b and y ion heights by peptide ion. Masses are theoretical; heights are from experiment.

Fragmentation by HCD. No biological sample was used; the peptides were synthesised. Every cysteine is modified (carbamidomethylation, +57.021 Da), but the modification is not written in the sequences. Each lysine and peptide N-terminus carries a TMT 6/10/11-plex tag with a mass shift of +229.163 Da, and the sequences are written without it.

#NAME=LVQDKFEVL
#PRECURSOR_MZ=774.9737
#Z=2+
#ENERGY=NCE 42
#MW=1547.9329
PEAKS
- 132.102[1%] (y1)
- 231.170[22%] (y2)
- 343.254[100%] (b1)
- 442.323[41%] (b2)
- 521.837[15%] (b5^2+)
- 570.381[17%] (b3)
- 595.371[12%] (b6^2+)
- 659.892[28%] (b7^2+)
- 685.408[45%] (b4)
- 709.426[5%] (b8^2+)
- 864.539[16%] (y5)
- 979.566[4%] (y6)
- 1107.625[5%] (y7)
- 1206.693[5%] (y8)
$$$$

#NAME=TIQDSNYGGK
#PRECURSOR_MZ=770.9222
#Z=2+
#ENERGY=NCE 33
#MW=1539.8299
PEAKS
- 331.218[79%] (b1)
- 376.276[24%] (y1)
- 433.297[22%] (y2)
- 444.302[57%] (b2)
- 490.319[54%] (y3)
- 572.361[32%] (b3)
- 653.382[23%] (y4)
- 687.387[100%] (b4)
- 767.425[16%] (y5)
- 774.419[11%] (b5)
- 854.457[70%] (y6)
- 888.462[16%] (b6)
- 969.484[19%] (y7)
- 1051.526[10%] (b7)
- 1097.542[21%] (y8)
- 1108.547[5%] (b8)
- 1165.569[4%] (b9)
- 1210.627[13%] (y9)
$$$$

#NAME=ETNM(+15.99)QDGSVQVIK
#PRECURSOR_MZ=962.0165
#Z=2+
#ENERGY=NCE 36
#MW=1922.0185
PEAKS
- 359.213[44%] (b1)
- 376.276[100%] (y1)
- 460.260[21%] (b2)
- 489.360[61%] (y2)
- 574.303[34%] (b3)
- 588.428[29%] (y3)
- 675.368[1%] (y10^2+)
- 716.487[31%] (y4)
- 721.339[5%] (b4)
- 732.390[2%] (y11^2+)
- 815.555[15%] (y5)
- 849.397[4%] (b5)
- 902.587[6%] (y6)
- 959.609[47%] (y7)
- 964.424[9%] (b6)
- 1021.446[2%] (b7)
- 1074.636[14%] (y8)
- 1108.478[7%] (b8)
- 1202.694[8%] (y9)
- 1207.546[4%] (b9)
- 1335.605[6%] (b10)
- 1434.673[3%] (b11)
- 1547.757[1%] (b12)
$$$$

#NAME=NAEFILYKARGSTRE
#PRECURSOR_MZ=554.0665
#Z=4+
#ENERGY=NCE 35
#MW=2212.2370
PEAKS
- 148.060[23%] (y1)
- 344.213[13%] (b1)
- 415.250[28%] (b2)
- 470.607[11%] (y10^3+)
- 544.293[100%] (b3)
- 549.263[15%] (y5)
- 555.668[17%] (b10^3+)
- 557.324[34%] (y12^3+)
- 624.018[19%] (y14^3+)
- 637.368[9%] (b13^3+)
- 648.865[32%] (y9^2+)
- 691.361[92%] (b4)
- 705.407[40%] (y10^2+)
- 761.949[15%] (y11^2+)
- 804.445[28%] (b5)
- 835.483[13%] (y12^2+)
- 917.529[11%] (b6)
$$$$

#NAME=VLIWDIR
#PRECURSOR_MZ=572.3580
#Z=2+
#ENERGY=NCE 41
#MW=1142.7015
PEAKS
- 175.119[30%] (y1)
- 288.203[100%] (y2)
- 329.239[24%] (b1)
- 403.230[1%] (y3)
- 442.323[31%] (b2)
- 555.407[19%] (b3)
- 589.309[1%] (y4)
- 702.393[1%] (y5)
- 741.486[3%] (b4)
- 815.477[5%] (y6)
- 856.513[21%] (b5)
$$$$